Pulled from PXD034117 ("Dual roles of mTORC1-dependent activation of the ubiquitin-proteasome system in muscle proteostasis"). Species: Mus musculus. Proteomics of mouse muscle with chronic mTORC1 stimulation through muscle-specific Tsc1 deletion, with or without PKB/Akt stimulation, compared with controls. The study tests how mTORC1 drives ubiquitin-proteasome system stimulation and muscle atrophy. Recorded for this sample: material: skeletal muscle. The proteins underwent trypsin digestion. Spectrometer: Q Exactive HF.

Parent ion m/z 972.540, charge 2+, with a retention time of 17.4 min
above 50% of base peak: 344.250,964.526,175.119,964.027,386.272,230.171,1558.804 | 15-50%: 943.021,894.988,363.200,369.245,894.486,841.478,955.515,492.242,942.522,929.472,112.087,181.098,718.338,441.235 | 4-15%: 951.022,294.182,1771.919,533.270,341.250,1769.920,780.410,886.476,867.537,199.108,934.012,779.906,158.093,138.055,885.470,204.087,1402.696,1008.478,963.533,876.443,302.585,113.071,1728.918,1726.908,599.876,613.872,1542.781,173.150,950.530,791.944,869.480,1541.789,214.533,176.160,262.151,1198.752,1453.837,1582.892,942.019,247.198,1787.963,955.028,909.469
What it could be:
  [TMT6plex]-RPGGSQGK[TMT6plex]PEETSR (confidence 99%)
Theoretical neutral mass: 1943.0590 Da | Share of listed intensity explained: 48% | Bonds covered: 7 of 13 | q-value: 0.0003 | From protein: Transmembrane protein 143 (Tmem143, Q8VD26) | Protein positions: 376-389 | Residues whose order the peaks leave open: P2-G7, P9-E10
Peaks accounted for:
| m/z | ion |
|---|---|
| 112.087 | imm. R-NH3 |
| 158.093 | y(1)-NH3+ |
| 175.119 | y(1)+ |
| 230.171 | intact tag |
| 262.151 | y(2)+ |
| 363.200 | y(3)+ |
| 386.272 | b(1)+ |
| 492.242 | y(4)+ |
| 613.872 | b(8)++ |
| 718.338 | y(6)+ |
| 779.906 | y(13)++ |
| 780.410 | y(13)++ iso1 |
| 869.480 | b(7)+ |
| 963.533 | precursor-H2O++ |
| 964.027 | precursor-NH3++ |
| 964.526 | precursor-NH3++ iso1 |
| 1541.789 | y(13)-NH3+ |
| 1542.781 | y(13)-NH3+ iso1 |
| 1558.804 | y(13)+ |